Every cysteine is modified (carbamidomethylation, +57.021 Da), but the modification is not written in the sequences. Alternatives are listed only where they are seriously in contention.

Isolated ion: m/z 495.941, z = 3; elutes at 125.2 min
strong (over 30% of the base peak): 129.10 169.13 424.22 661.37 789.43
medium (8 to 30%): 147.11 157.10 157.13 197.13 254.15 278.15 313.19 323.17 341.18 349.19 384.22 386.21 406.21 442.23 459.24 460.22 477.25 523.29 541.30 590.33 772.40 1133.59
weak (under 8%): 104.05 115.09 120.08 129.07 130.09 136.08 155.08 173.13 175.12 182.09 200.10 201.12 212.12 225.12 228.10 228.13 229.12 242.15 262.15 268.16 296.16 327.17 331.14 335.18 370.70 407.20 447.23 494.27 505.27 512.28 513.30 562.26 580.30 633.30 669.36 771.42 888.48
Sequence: GVPVGSTVQAIQAMK
Match confidence: 0.99
Elemental formula: C64H112N18O20S
Theoretical neutral mass: 1484.8021 Da
Ion assignments: 104.05 = M immonium, 129.10 = a(2), 130.09 = y(1)-NH3, 147.11 = y(1), 157.10 = b(2), 169.13 = internal-VP-CO, 173.13 = internal-TV-CO, 197.13 = internal-VP, 200.10 = internal-QA, 201.12 = internal-TV, 228.13 = internal-VQ, 242.15 = internal-IQ, 254.15 = b(3), 278.15 = y(2), 313.19 = internal-QAI, 331.14 = internal-QAM, 341.18 = internal-PVGS, 349.19 = y(3), 384.22 = internal-AIQA, 442.23 = internal-PVGST, 459.24 = y(4)-H2O, 460.22 = y(4)-NH3, 477.25 = y(4), 541.30 = internal-PVGSTV, 590.33 = y(5), 661.37 = y(6), 772.40 = y(7)-NH3, 789.43 = y(7), 1133.59 = y(11)

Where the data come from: Stable isotope probing with 13C-bicarbonate combined with metaproteomics was used to follow carbon transfer from the cyanobacterium Candidatus Phormidium alkaliphilum to heterotrophic members of an alkaliphilic soda-lake consortium. Cultures from a stirred photobioreactor received 2% 13C bicarbonate under a 16:8 h light:dark cycle. Samples were taken initially and at the end of each day and night over two days. Experimental condition: organism: cyanobacterial consortium (Candidatus Phormidium alkaliphilum with heterotrophic bacteria); material: cell pellet; treatment: 13C-bicarbonate (2% 13C); setting: stirred photobioreactor, 16:8 h light:dark. The proteins had been digested by trypsin. The mass spectrometer used was Q Exactive, with HCD as the fragmentation method.